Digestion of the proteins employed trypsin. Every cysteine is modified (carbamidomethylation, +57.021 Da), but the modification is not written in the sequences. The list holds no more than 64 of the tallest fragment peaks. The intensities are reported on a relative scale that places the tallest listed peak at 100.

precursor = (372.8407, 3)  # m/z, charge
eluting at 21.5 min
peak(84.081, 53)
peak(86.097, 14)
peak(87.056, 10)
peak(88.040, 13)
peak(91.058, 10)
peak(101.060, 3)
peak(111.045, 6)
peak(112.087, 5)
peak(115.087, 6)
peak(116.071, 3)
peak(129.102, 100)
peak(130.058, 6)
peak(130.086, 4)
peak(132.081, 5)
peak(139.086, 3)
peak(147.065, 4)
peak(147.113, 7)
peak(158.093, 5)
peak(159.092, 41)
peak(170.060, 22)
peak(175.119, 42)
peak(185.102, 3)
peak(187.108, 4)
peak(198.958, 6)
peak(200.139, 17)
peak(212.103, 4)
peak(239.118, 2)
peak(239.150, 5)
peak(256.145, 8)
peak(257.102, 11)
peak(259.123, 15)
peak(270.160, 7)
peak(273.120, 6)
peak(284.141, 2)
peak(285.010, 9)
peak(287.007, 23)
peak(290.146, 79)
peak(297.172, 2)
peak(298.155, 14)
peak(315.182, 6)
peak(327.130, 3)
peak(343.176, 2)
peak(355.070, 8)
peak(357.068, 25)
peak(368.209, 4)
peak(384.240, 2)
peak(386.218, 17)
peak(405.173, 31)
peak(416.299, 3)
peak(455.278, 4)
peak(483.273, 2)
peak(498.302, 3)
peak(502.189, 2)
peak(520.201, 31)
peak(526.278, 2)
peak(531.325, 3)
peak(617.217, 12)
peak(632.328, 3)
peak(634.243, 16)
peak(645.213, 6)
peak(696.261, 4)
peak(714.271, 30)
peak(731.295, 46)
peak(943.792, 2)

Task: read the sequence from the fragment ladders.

The precursor, m/z 372.8407 with charge state 3+, has neutral mass 1115.500 Da.

Beginning at water plus a proton (19.018), read the y ions from the C-terminus:
y1 175.119: +156.101 = R
y2 290.146: +115.027 = D
y3 405.173: +115.027 = D
y4 520.201: +115.028 = D
y5 634.243: +114.042 = N
y6 731.295: +97.052 = P
From the last y ion to the intact peptide (MH+): 385.21 = a gap, not read here

Stepping through the b ions from the N-terminus, beginning from a proton (1.007):
b2 200.139: +199.132 = a mass that would fit A + K
b3 386.218: +186.079 = W
b4 483.273: +97.055 = P

Together the steps give <gap 199.132>WPNDDDR, with each open stretch written as its mass.

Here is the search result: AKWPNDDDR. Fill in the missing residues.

Gap 199.132 -> AK (199.132)
Its calculated mass is 1115.500 Da, and the precursor gives 1115.500.

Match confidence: 0.99
Fragment assignments: y1 175.119 | y2 290.146 | y3 405.173 | y4 520.201 | y5 634.243 | y6 731.295 | b2 200.139 | b3 386.218 | b4 483.273 | y1-NH3 158.093 | y2-NH3 273.120 | y4-H2O 502.189 | y5-NH3 617.217 | y6-NH3 714.271 | b3-H2O 368.209 | b3-NH3^2 185.102 | a4 455.278 | internal-PN 212.103 | internal-WP-CO 256.145 | internal-WP 284.141 | internal-KW 315.182 | internal-PND 327.130 | internal-KWPN 526.278 | immonium K-NH3 84.081 | immonium N 87.056 | immonium D 88.040 | immonium R-NH3 112.087 | immonium W 159.092